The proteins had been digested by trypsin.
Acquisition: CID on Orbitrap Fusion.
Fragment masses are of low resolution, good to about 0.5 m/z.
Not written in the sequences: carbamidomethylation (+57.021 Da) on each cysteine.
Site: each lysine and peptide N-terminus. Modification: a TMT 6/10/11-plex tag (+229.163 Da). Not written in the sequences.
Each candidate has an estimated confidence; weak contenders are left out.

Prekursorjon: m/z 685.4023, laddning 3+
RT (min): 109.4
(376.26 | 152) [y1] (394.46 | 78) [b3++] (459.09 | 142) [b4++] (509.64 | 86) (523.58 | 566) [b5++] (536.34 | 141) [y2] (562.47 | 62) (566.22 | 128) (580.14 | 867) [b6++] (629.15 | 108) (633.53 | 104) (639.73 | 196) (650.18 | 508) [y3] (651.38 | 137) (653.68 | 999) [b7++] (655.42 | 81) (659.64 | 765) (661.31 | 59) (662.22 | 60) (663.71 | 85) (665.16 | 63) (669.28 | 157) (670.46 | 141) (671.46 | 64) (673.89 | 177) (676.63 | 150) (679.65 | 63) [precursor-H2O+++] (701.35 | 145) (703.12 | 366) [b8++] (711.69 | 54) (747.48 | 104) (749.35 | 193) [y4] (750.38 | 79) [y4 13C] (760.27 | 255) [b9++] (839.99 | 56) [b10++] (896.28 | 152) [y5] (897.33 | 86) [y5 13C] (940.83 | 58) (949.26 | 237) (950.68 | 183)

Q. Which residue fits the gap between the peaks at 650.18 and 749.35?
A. Spacing 99.17 -> valine (V), residue mass 99.07.

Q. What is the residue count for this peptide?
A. It contains 11 residues.

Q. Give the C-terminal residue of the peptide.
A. Lysine, written K.

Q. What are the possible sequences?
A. KTVEELFVNCK [confident]

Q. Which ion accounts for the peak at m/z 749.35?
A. Peak m/z 749.35 -> y4: the last 4 residues (VNCK), charge 1+.

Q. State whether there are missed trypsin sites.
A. 1, located after K1.

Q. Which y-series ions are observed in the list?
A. y1, y2, y3, y4 and y5.

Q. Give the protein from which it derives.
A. Activating signal cointegrator 1 complex subunit 3 (ASCC3, Q8N3C0), residues 1629 to 1639.